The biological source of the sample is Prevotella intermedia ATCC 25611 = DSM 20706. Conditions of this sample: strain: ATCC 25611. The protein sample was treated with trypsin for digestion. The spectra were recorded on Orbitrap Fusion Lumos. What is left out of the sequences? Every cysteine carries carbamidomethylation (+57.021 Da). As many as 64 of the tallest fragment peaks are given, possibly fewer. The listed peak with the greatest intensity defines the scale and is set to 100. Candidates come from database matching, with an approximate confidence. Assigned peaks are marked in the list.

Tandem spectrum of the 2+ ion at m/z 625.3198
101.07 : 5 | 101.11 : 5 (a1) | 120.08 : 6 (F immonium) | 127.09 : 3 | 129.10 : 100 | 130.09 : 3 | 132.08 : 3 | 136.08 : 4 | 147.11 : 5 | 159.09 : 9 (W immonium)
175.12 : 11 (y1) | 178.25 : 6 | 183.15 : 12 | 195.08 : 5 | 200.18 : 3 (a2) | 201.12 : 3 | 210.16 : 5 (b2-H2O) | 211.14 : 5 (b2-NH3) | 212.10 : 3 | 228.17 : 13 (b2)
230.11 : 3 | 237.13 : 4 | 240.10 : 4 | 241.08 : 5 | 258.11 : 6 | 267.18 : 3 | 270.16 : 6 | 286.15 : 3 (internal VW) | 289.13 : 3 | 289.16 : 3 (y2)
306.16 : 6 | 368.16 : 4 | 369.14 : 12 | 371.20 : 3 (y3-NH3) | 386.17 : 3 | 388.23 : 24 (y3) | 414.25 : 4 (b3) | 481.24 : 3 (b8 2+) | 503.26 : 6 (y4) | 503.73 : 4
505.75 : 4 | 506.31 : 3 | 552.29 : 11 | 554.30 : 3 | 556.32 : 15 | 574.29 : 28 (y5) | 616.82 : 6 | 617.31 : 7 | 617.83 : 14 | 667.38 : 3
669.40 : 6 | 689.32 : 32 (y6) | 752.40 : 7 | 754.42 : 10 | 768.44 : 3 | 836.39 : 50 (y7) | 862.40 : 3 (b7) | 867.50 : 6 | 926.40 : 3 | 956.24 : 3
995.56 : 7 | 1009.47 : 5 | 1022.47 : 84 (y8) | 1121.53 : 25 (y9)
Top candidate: KVWFDADVNR (confidence 99%)
Mods: none; Error: -0.1 ppm; Cleavages seen: 9 of 9; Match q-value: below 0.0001; Order not shown by the fragments: none